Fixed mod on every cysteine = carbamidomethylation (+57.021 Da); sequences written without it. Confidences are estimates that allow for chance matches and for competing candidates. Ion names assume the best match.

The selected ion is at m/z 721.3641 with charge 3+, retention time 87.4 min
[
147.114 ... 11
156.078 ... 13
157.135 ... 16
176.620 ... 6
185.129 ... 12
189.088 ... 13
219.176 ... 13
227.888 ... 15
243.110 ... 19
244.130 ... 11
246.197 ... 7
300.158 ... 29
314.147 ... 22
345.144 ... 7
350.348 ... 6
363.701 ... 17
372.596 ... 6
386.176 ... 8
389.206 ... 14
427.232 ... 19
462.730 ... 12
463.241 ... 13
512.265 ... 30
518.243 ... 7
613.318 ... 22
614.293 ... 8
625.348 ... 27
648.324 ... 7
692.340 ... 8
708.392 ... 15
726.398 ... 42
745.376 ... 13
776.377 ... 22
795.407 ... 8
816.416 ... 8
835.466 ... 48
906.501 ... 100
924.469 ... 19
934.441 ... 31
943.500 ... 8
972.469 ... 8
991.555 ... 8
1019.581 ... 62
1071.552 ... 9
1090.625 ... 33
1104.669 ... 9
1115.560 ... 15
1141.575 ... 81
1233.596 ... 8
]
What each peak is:
- 934.441: y8
- 300.158: internal ALD
- 314.147: y3
- 776.377: y6
- 613.318: y5
- 427.232: y4
- 243.110: y2
- 1115.560: b11
- 156.078: y1
- 745.376: b7
- 189.088: b2
- 1233.596: y11
- 816.416: b8
- 345.144: internal TQD
Assignment: STQDTVIALDALSAYWIASH
Chance of being right: 99%
Molecular formula: C97H148N24O32 | Error: +0.6 ppm | Matched intensity: 25% | Cleavages seen: 12 of 19 | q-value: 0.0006 | Measured neutral mass: 2161.070 Da | Termini: one end was not made by the enzyme

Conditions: This one is from Homo sapiens. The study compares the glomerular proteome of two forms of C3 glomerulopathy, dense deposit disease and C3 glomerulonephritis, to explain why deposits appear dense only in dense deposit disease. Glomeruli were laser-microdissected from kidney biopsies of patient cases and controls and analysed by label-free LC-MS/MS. Experimental condition: material: laser-microdissected glomeruli (FFPE kidney biopsy); clinical group: C3 glomerulonephritis. Digestion was done with trypsin.